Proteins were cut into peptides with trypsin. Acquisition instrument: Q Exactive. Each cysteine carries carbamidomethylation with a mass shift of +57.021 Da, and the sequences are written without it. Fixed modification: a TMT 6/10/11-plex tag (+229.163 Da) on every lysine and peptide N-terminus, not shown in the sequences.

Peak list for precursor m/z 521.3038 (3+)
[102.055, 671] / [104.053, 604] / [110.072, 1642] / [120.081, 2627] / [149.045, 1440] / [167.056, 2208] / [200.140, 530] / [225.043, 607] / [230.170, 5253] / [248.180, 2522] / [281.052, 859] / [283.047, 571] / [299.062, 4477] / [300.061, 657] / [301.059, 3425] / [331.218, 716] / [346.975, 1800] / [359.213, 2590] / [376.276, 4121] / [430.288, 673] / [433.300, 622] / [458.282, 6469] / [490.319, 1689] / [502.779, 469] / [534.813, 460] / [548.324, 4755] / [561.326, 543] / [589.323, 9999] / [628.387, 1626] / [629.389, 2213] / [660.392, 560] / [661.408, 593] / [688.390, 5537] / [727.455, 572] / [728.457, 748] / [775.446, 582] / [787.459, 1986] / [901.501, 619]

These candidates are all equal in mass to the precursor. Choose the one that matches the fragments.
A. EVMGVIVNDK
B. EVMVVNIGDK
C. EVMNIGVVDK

B = EVMVVNIGDK.

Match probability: 99%
Interpreted peaks:
ion	m/z
b3	589.323
b2	458.282
b4	688.390
whole tag	230.170
y3	548.324
y1	376.276
b1	359.213
b5	787.459
a1	331.218
a2	430.288
imm. E	102.055
b6	901.501
imm. M	104.053
y4	661.408
y5	775.446
a4	660.392
a3	561.326